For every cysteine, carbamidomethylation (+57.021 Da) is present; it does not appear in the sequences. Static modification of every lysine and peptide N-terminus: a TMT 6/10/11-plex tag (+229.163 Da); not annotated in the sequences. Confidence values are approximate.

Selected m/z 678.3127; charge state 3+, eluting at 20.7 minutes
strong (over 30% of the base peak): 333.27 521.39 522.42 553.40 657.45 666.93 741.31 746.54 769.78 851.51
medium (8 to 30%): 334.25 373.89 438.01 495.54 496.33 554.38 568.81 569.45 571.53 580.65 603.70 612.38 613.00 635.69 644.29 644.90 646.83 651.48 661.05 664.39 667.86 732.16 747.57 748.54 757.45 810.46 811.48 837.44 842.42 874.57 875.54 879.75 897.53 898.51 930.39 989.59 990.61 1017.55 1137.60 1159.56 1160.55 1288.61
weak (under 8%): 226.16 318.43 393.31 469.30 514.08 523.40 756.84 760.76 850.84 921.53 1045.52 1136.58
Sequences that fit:
1) YQPQQDM(ox)SQEGYGTR, very high
Modified residues: oxidation on M7; Chemical formula: C82[13C]4H130N23[15N]O31S; Calculated monoisotopic mass: 2031.9159 Da; Mass error: +0.2 ppm; Matched intensity: 54%; Backbone bonds with an ion: 11 of 14; Protein match: AT-rich interactive domain-containing protein 1B (ARID1B, Q8NFD5); Residues: 708-722; Organism: Homo sapiens; Measured neutral mass: 2031.916 Da
Ion assignments: {"y3 +GTR": 333.27, "y4 +Y": 496.33, "y5 +G": 553.40, "y7 +QE": 810.46, "y8 +S": 897.53, "y10 +DM(ox)": 1159.56, "y10²⁺": 580.65, "y11²⁺ +Q": 644.29, "y13²⁺ +PQ": 756.84, "b1 +Y": 393.31, "b2 +Q": 521.39, "b4 +PQ": 746.54, "b5 +Q": 874.57, "b5²⁺": 438.01, "b6 +D": 989.59, "b6²⁺": 495.54, "b7 +M(ox)": 1136.58, "b7²⁺": 568.81, "b8²⁺ +S": 612.38, "b10²⁺ +QE": 741.31, "b11²⁺ +G": 769.78, "b12²⁺ +Y": 850.84, "b13²⁺ +G": 879.75, "y6-H2O": 664.39, "b10-H2O²⁺": 732.16, "b2 13C": 522.42, "y5 13C": 554.38}

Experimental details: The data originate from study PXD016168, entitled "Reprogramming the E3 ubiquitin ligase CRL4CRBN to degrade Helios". Taxonomy: Homo sapiens. The sample: run type: fraction series; strain: Jurkat; material: cells; health: T-cell acute lymphoblastic leukemia cell line; time: 4 hours; tmt channels: vehicle (DMSO) x3, ALV1 1 µM, ALV2 1 µM; fraction: 12. The proteins underwent trypsin digestion. Data were collected with CID fragmentation on Orbitrap Fusion Lumos. MS2 resolution: low (0.5 m/z tolerance).